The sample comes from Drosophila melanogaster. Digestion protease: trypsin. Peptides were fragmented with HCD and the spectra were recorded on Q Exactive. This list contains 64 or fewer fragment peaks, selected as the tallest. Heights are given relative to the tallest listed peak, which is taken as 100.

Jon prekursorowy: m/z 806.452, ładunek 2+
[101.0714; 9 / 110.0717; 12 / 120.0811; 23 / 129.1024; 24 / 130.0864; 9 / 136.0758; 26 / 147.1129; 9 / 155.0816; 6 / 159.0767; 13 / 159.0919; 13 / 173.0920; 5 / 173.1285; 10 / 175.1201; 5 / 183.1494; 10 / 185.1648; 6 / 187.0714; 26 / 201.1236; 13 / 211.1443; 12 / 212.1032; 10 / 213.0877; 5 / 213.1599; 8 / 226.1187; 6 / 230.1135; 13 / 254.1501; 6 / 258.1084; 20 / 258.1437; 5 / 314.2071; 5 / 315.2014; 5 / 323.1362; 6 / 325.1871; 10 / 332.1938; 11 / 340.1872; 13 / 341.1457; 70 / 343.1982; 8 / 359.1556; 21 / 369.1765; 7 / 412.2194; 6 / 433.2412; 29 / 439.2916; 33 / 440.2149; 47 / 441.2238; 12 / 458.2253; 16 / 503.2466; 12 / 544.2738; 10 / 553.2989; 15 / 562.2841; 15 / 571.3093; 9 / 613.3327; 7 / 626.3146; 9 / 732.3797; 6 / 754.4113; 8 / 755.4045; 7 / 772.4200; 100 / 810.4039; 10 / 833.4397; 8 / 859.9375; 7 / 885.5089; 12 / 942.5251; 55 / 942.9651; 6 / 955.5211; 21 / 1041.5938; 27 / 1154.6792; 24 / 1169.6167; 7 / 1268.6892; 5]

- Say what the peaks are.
  101.0714 imm(Q); 129.1024 y1-H2O; 130.0864 y1-NH3; 147.1129 y1; 155.0816 int(AT-H2O); 159.0767 a2; 173.0920 int(AT); 173.1285 int(TV-CO); 183.1494 int(IP-CO); 185.1648 int(VL-CO); 187.0714 b2; 201.1236 int(TV); 211.1443 int(IP); 213.1599 int(VL); 230.1135 a3; 258.1084 b3; 258.1437 y2-NH3; 314.2071 int(TVL); 332.1938 y3; 340.1872 int(PLE); 341.1457 b4-H2O; 343.1982 int(AATV); 359.1556 b4; 433.2412 y4; 440.2149 b5-H2O; 458.2253 b5; 544.2738 y5-H2O; 553.2989 b6-H2O; 562.2841 y5; 571.3093 b6; 626.3146 int(PLETGQ); 754.4113 y7-H2O; 772.4200 y7; 885.5089 y8; 942.5251 y9; 1041.5938 y10; 1154.6792 y11

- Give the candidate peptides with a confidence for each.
  DAATVLVGIPLETGQK (0.99)

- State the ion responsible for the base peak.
  m/z: 772.4200 | Ion: y7 | Description: the last 7 residues (PLETGQK), charge 1+